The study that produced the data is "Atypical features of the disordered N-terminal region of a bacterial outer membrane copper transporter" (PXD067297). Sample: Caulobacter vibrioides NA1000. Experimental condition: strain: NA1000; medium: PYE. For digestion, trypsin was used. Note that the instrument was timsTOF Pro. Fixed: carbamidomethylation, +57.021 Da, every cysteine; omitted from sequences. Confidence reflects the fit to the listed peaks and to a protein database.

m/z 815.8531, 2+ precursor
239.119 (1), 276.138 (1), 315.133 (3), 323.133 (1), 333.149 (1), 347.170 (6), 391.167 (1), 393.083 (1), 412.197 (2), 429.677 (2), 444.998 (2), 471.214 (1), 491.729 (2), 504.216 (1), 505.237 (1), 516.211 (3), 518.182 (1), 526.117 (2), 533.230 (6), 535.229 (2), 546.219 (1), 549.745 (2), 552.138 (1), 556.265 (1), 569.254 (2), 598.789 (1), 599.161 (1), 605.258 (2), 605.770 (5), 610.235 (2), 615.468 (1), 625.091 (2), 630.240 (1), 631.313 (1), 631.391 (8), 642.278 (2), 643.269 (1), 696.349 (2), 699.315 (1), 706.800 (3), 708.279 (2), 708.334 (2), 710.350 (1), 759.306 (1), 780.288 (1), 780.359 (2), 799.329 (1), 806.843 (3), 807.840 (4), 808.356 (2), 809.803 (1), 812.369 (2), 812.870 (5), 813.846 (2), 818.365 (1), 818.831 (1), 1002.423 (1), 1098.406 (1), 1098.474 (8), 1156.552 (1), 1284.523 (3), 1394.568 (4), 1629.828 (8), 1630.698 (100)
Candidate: AFQGEPGANSHEACR
Reliability: 65%
Measured neutral mass: 1629.692 Da
Peak labels:
m/z 1630.698: precursor
m/z 1098.474: y10
m/z 533.230: b5
m/z 347.170: b3
m/z 1394.568: y13-H2O
m/z 706.800: y13(2+)
m/z 516.211: b5-NH3
m/z 1284.523: y12
m/z 806.843: precursor-H2O(2+)
m/z 549.745: y10(2+)
m/z 535.229: y4
m/z 605.258: y11-H2O(2+)
m/z 505.237: a5
m/z 759.306: y6